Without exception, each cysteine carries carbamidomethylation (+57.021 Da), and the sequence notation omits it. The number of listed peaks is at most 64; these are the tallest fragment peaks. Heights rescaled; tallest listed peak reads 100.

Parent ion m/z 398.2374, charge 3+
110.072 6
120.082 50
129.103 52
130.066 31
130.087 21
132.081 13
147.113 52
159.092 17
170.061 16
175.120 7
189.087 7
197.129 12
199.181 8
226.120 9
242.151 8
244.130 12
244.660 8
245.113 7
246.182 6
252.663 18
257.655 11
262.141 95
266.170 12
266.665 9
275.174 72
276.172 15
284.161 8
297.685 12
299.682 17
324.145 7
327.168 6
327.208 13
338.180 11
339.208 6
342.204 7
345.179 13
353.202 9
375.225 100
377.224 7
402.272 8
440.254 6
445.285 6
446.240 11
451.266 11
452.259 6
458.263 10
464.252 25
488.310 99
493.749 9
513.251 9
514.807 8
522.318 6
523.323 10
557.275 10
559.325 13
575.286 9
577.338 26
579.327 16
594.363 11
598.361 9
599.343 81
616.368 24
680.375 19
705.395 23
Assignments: y1 = 147.113; y2 = 262.141; y3 = 375.225; y4 = 488.310; y4^2+ = 244.660; y5 = 616.368; y9^2+ = 523.323; b2 = 276.172; b3 = 377.224; b4 = 464.252; b5 = 577.338; b6 = 705.395; b6^2+ = 353.202; y1-18 = 129.103; y1-17 = 130.087; y2-18 = 244.130; y2-17 = 245.113; y5-18 = 598.361; y5-17 = 599.343; y5-18^2+ = 299.682; y9-17^2+ = 514.807; b4-18 = 446.240; b5-18 = 559.325; internal-TS = 189.087; internal-LQ = 242.151; internal-ILD = 342.204; immonium F = 120.082
Putative peptide: FKTSLQILDK
Posterior probability: 99%
Molecular formula: C55H93N13O16
Monoisotopic mass: 1191.6863 Da
Intensity explained: 64%
Bond coverage: 9 of 9

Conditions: Taxon: Homo sapiens. Protease: trypsin. The experiment used HCD for fragmentation.